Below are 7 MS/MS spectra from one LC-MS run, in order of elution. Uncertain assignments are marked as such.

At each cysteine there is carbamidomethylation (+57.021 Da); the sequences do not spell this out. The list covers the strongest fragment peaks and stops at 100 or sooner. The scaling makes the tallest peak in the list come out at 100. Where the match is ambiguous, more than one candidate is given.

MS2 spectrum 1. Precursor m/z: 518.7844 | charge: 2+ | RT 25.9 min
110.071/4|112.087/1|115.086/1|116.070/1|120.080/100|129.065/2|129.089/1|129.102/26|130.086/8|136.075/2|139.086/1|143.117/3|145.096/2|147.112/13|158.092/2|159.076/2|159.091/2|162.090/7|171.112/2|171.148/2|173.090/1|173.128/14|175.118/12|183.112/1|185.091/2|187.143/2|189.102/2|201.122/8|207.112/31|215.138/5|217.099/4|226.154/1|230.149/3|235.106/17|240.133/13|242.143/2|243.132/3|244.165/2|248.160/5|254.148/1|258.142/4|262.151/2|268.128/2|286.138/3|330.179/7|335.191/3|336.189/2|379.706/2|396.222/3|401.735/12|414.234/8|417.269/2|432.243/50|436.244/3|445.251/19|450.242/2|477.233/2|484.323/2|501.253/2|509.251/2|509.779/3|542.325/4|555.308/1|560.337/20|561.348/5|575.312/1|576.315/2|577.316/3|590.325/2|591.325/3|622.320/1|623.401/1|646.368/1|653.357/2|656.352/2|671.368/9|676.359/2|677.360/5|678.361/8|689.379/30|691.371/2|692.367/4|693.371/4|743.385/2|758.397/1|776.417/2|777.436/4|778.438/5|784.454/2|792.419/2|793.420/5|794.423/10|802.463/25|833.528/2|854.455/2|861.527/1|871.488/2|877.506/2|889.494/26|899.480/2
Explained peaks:
120.080	imm. F
129.102	y1-H2O
130.086	y1-NH3
147.112	y1
173.128	internal-SL-CO
183.112	internal-SL-H2O
185.091	internal-PS
201.122	internal-SL
207.112	a2
215.138	internal-LE-CO
217.099	b2-H2O
226.154	internal-KP
230.149	y2-H2O
235.106	b2
240.133	internal-EK-H2O
243.132	internal-LE
248.160	y2
258.142	internal-EK
268.128	internal-PST-H2O
286.138	internal-PST
330.179	b3-H2O
335.191	y3
336.189	y6-H2O++
401.735	y7++
414.234	y4-H2O
432.243	y4
436.244	y8-H2O++
445.251	y8++
477.233	b4
509.779	p-H2O++
542.325	y5-H2O
560.337	y5
671.368	y6-H2O
689.379	y6
784.454	y7-H2O
802.463	y7
871.488	y8-H2O
889.494	y8
Proposed peptides: {"FSLEKPSTK": "high"}
Specificity: one end was not made by the enzyme

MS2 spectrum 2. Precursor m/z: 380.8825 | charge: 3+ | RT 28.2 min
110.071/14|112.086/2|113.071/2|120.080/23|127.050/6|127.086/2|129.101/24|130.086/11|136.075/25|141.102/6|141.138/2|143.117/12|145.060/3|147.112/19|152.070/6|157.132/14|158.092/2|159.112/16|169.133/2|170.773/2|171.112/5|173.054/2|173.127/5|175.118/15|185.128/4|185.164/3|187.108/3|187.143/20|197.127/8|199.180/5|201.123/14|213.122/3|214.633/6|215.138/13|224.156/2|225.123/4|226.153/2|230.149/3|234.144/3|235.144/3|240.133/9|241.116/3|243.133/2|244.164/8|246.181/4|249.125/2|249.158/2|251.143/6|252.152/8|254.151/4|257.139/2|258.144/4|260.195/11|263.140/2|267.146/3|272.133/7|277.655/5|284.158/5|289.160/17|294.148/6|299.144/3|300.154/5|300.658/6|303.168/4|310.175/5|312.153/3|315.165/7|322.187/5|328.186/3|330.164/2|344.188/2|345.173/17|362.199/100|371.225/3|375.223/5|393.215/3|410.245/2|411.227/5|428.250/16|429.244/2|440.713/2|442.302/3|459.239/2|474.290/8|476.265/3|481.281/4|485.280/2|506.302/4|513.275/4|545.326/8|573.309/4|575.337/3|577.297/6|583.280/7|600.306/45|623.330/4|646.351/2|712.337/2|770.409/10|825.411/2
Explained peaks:
112.086	imm. R-NH3
158.092	y1-NH3
175.118	y1
230.149	a2
240.133	b2-H2O
241.116	b2-NH3
258.144	b2
272.133	y2-NH3
289.160	y2
300.154	internal-ELG
300.658	y5++
312.153	internal-IDT[Dehydrated]
371.225	b3
411.227	b4-NH3
428.250	b4
485.280	y4
583.280	y5-NH3
600.306	y5
770.409	y7
Proposed peptides: {"KELGIDT[Dehydrated]LNR": "low", "KELGID[Dehydrated]TLNR": "very low"}
These differ only in where the modification sits.

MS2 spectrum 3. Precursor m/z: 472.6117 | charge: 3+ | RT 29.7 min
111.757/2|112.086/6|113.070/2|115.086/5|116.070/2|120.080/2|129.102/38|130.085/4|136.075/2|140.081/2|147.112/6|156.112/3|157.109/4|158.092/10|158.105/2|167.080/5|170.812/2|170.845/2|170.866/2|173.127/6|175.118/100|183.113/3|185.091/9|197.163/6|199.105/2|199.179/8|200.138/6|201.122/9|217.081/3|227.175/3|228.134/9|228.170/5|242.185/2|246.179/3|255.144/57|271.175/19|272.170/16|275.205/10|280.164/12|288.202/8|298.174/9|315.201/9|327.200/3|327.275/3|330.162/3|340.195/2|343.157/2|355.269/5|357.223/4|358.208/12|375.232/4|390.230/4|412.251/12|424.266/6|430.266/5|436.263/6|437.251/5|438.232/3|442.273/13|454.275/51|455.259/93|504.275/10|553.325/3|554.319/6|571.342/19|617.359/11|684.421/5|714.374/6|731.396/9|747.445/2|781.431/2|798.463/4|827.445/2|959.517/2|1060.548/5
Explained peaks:
129.102	y1-H2O
130.085	y1-NH3
147.112	y1
242.185	b2
275.205	y2
327.275	a3
355.269	b3
390.230	y3
504.275	y4
553.325	b5-H2O
554.319	b5-NH3
571.342	b5
617.359	y5
684.421	b6
714.374	y6-NH3
731.396	y6
781.431	b7-NH3
798.463	b7
827.445	y7-NH3
959.517	y8
1060.548	y9
Proposed peptides: {"KLITDLNLNDKK via the M+1 peak": "high"}

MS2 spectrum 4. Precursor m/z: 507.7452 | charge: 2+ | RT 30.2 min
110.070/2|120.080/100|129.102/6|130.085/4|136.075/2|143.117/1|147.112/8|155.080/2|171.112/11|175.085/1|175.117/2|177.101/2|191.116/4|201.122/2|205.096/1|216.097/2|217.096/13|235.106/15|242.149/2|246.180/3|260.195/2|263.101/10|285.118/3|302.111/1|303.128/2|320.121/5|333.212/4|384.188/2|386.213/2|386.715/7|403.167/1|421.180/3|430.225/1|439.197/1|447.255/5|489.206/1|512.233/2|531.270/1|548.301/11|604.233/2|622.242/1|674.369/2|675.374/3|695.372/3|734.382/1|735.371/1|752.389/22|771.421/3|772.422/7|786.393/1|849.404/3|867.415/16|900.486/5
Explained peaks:
120.080	imm. F
129.102	y1-H2O
130.085	y1-NH3
147.112	y1
177.101	internal-GF-CO
205.096	internal-GF
216.097	internal-TN
235.106	a2
246.180	y2
263.101	b2
285.118	internal-TNS-H2O
302.111	b3-H2O
303.128	internal-TNS
320.121	b3
333.212	y3
430.225	y4-NH3
447.255	y4
531.270	y5-NH3
548.301	y5
695.372	y6
734.382	y7-H2O
752.389	y7
849.404	y8-H2O
867.415	y8
Proposed peptides: {"FN[Deamidated]GFTNSVK": "high"}

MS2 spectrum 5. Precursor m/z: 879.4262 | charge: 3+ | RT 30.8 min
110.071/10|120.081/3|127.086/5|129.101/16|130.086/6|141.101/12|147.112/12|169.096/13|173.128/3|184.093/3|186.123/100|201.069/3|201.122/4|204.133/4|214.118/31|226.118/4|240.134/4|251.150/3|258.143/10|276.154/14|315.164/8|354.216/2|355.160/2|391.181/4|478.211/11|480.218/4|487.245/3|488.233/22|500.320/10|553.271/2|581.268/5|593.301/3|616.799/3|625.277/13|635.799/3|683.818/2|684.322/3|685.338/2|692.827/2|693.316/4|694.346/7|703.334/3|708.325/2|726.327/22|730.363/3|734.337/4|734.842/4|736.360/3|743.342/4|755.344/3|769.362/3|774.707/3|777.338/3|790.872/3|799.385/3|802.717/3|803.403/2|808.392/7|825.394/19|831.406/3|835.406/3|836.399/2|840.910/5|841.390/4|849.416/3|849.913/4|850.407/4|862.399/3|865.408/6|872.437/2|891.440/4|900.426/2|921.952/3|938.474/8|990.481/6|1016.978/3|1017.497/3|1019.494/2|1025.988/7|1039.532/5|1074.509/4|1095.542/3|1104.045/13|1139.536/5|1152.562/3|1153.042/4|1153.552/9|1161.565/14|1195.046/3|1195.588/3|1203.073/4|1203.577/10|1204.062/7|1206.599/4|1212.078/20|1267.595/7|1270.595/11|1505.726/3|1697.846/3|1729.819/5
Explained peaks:
110.071	imm. H
120.081	imm. F
129.101	y1-H2O
130.086	y1-NH3
147.112	y1
173.128	internal-VT-CO
186.123	a2
201.122	internal-VT
214.118	b2
251.150	internal-HI
258.143	y2-H2O
276.154	y2
315.164	b3
355.160	y6-NH3++
391.181	y3
478.211	y4
616.799	b12++
625.277	y5
685.338	b13++
708.325	y6-H2O
726.327	y6
774.707	y21+++
777.338	b8-NH3
790.872	b15-NH3++
799.385	b15++
808.392	y22+++
825.394	y7
840.910	b16-H2O++
841.390	b16-NH3++
849.913	b16++
850.407	b16++ isotope
865.408	y15++
921.952	y16++
938.474	y8
990.481	y17++
1016.978	y18-H2O++
1017.497	y18-NH3++
1025.988	y18++
1039.532	y9
1095.542	y20-NH3++
1104.045	y20++
1152.562	y21-H2O++
1153.042	y21-NH3++
1153.552	y10
1161.565	y21++
1203.073	y22-H2O++
1203.577	y22-NH3++
1212.078	y22++
1267.595	y11
1505.726	y13
1729.819	y15
Proposed peptides: {"NVTN[Deamidated]GVAHIHSTHNNTIVTFSDEK": "high"}

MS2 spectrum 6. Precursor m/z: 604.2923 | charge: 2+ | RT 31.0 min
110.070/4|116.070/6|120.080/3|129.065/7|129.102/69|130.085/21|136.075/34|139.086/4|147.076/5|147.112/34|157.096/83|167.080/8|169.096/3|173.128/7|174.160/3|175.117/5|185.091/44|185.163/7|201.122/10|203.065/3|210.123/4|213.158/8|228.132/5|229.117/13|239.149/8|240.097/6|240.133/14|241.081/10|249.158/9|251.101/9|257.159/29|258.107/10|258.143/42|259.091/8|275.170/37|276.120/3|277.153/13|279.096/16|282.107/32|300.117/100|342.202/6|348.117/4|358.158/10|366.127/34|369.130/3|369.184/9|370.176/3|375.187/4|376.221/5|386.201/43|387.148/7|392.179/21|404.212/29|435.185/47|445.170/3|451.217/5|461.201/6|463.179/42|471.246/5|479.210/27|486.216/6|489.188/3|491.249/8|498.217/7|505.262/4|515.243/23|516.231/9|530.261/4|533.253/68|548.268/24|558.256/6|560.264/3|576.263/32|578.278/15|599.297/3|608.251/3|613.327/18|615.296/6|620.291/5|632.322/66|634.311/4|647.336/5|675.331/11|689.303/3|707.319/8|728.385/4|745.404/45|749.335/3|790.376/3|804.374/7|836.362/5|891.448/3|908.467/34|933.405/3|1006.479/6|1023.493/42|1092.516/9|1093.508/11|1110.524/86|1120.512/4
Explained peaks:
129.102	y1-H2O
130.085	y1-NH3
136.075	imm. Y
147.112	y1
157.096	a2
167.080	b2-H2O
185.091	b2
185.163	internal-LV-CO
201.122	internal-VE-CO
203.065	internal-SD
213.158	internal-LV
229.117	internal-VE
240.097	internal-EQ-H2O
241.081	internal-EE-H2O
249.158	internal-YL-CO
251.101	internal-DY-CO
257.159	y2-H2O
258.107	internal-EQ
258.143	y2-NH3
259.091	internal-EE
275.170	y2
277.153	internal-YL
279.096	internal-DY
282.107	b3-H2O
300.117	b3
342.202	internal-LVE
348.117	internal-SDY-H2O
358.158	internal-VEE
366.127	internal-SDY
376.221	internal-YLV
386.201	y3-H2O
387.148	internal-EEQ
392.179	internal-DYL
404.212	y3
435.185	a4
445.170	b4-H2O
463.179	b4
479.210	internal-SDYL
486.216	internal-VEEQ
491.249	internal-DYLV
505.262	internal-YLVE
515.243	y4-H2O
516.231	y4-NH3
533.253	y4
548.268	a5
558.256	b5-H2O
576.263	b5
615.296	y5-NH3
632.322	y5
647.336	a6
675.331	b6
728.385	y6-NH3
745.404	y6
804.374	b7
891.448	y7-NH3
908.467	y7
1023.493	y8
1092.516	y9-H2O
1093.508	y9-NH3
1110.524	y9
Proposed peptides: {"PSDYLVEEQK": "high"}
Specificity: one end was not made by the enzyme

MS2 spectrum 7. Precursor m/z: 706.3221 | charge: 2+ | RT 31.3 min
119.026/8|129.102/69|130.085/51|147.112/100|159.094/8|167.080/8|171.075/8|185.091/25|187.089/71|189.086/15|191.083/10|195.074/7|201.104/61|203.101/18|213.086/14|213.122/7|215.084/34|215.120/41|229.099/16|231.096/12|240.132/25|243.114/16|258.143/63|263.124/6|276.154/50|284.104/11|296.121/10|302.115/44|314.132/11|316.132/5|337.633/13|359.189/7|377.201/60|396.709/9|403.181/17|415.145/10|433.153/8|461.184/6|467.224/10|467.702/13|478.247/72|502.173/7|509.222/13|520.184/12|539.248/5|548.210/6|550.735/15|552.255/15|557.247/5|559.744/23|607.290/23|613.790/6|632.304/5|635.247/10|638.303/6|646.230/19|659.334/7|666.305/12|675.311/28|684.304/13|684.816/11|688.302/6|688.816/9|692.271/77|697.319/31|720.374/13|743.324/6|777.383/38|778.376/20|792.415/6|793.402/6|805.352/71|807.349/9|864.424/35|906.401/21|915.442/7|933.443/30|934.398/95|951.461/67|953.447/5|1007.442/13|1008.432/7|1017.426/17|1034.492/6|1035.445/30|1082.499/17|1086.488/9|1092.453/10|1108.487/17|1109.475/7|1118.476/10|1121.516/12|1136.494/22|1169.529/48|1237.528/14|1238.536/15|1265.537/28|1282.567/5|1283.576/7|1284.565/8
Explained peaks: nothing assigned
Proposed peptides: not identified

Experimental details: Cleaved with trypsin. The spectra come from Orbitrap Exploris 480, and fragmentation was by HCD.